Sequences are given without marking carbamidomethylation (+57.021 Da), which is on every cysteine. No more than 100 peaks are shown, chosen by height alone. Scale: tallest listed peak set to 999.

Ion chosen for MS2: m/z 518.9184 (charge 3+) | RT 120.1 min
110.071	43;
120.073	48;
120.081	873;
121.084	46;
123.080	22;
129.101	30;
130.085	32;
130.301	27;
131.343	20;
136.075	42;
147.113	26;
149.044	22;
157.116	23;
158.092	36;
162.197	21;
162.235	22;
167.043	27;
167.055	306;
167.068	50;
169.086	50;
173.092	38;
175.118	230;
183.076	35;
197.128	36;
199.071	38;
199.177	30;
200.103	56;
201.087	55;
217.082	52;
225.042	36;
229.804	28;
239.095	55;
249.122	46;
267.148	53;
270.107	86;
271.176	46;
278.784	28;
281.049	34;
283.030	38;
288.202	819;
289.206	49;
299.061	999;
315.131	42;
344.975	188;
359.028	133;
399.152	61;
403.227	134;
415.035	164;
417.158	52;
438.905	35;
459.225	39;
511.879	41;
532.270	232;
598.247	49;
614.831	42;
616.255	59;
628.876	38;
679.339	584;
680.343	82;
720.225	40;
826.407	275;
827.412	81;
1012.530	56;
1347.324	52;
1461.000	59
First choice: AQDTAELFFEDIR 99%
Modifications: none | Molecular formula: C69H103N17O24 | Bonds covered: 9 of 12 | Order not shown by the fragments: A1-Q2, T4-E6
Annotation: 120.081 [immonium F], 288.202 [y(2)+], 679.339 [y(5)+], 826.407 [y(6)+], 532.270 [y(4)+], 175.118 [y(1)+], 403.227 [y(3)+], 680.343 [y(5)+ isotope], 827.412 [y(6)+ isotope], 399.152 [b(4)-NH3+], 616.255 [b(6)+], 200.103 [b(2)+], 201.087 [int. AE], 417.158 [int. DTAE], 217.082 [int. DT], 598.247 [b(6)-H2O+], 289.206 [y(2)+ isotope], 271.176 [y(2)-NH3+], 121.084 [immonium F isotope], 315.131 [b(3)+], 199.071 [int. DT-H2O], 173.092 [int. TA], 158.092 [y(1)-NH3+], 183.076 [b(2)-NH3+]

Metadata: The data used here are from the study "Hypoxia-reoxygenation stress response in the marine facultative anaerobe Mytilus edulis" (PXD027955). The biological source of the sample is Mytilus edulis. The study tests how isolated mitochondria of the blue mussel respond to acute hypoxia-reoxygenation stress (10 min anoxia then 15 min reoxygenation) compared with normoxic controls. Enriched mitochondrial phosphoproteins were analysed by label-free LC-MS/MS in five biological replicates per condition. Experimental condition: material: digestive gland mitochondria; extract: phosphoprotein enrichment; treatment: hypoxia-reoxygenation (10 min anoxia, 15 min reoxygenation). Enzymatic digestion was performed using trypsin. The mass spectrometer used for acquisition was Q Exactive.